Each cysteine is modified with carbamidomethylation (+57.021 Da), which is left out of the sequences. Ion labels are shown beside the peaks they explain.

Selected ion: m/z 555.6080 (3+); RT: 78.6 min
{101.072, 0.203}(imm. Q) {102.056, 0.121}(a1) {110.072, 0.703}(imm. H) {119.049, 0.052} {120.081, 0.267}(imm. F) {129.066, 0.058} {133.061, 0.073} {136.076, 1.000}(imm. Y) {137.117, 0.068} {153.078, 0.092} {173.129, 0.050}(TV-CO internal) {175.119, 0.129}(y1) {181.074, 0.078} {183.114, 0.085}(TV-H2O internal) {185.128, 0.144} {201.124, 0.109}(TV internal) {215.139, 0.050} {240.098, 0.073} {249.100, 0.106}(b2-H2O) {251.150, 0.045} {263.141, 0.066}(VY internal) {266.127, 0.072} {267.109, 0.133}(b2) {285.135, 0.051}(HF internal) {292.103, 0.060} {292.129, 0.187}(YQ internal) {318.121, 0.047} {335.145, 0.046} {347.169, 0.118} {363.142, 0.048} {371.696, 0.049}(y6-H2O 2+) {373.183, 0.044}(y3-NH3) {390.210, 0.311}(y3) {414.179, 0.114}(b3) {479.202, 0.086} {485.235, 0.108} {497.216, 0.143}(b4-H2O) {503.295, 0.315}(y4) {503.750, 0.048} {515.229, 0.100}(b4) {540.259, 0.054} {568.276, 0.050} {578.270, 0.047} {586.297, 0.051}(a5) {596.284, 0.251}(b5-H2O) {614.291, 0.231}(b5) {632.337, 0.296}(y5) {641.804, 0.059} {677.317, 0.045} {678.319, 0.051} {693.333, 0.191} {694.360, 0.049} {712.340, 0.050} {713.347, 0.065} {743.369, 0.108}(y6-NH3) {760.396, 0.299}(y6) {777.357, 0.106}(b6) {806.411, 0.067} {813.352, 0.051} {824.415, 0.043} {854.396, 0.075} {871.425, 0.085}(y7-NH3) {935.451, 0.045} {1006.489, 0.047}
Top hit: EHFTVYQQEISQR (near certain)
Modified residues: none; Explained intensity: 71%; Cleavages seen: 10 of 12; Protein's organism: Homo sapiens; Residues the ladder does not order: E1-H2, S11-Q12

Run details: Species: Homo sapiens. Sample conditions: material: cultured cells; method: SILAC triplex (light, medium, heavy), Q Exactive HCD DDA; mixed cell types: embryonic stem cells, embryonic stem cell-derived MSC, bone marrow-derived MSC; extract: nuclear protein fraction; fraction: 4. Proteins were digested with trypsin. Precursors were fragmented using HCD.